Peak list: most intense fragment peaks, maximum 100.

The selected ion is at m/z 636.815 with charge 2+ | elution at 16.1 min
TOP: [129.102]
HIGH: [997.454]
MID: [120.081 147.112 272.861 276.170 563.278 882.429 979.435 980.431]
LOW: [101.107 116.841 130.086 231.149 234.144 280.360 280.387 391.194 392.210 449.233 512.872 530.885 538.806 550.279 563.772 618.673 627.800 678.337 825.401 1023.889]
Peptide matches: {"KFDEIFQAM(ox)K": "favoured, 80%"}
Assigned peaks: {"101.107": "a1+", "120.081": "F immonium", "129.102": "y1-H2O+", "130.086": "y1-NH3+", "147.112": "y1+", "276.170": "b2+", "391.194": "b3+", "563.772": "b9++", "627.800": "precursor-H2O++", "882.429": "y7+", "979.435": "y8-H2O+", "980.431": "y8-NH3+", "997.454": "y8+"}

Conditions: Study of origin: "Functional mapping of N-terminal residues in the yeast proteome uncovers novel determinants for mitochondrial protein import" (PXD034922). Origin (species): Saccharomyces cerevisiae. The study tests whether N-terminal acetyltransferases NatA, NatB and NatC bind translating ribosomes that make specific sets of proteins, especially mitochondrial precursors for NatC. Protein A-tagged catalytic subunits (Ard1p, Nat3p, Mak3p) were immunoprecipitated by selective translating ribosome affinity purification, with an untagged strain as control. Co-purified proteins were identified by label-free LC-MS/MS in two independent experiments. The sample: strain: BY4741; material: cells; genotype: MAK3-protein A tagged; treatment: bait Mak3p (NatC); extract: IgG affinity purification of translating ribosomes (sel-TRAP). For digestion, trypsin was used. MS/MS on Q Exactive, fragmentation by HCD.